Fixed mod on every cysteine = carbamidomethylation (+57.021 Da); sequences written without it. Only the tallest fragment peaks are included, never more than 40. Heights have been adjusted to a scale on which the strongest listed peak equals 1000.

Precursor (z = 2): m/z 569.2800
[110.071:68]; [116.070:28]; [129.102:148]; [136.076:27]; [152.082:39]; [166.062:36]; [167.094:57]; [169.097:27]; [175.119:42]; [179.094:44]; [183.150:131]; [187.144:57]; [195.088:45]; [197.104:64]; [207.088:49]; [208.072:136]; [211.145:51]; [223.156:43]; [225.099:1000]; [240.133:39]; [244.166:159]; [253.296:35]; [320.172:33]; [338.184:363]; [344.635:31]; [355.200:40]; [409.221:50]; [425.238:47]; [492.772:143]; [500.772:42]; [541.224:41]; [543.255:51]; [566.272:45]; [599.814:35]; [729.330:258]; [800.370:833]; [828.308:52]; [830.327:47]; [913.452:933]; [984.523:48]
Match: SHLAYNNYR
Match confidence: 0.90
Mass error: +8.0 ppm
Backbone bonds with an ion: 6 of 8
Order not fixed by the main ion series: S1-H2
Interpreted peaks:
- imm. H, 110.071
- imm. Y, 136.076
- y1, 175.119
- a2, 197.104
- b2-H2O, 207.088
- b2, 225.099
- b3-H2O, 320.172
- b3, 338.184
- b4, 409.221
- y4, 566.272
- y5, 729.330
- b7, 800.370
- y7, 913.452

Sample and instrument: This one is from Homo sapiens. Which fragmentation method? HCD.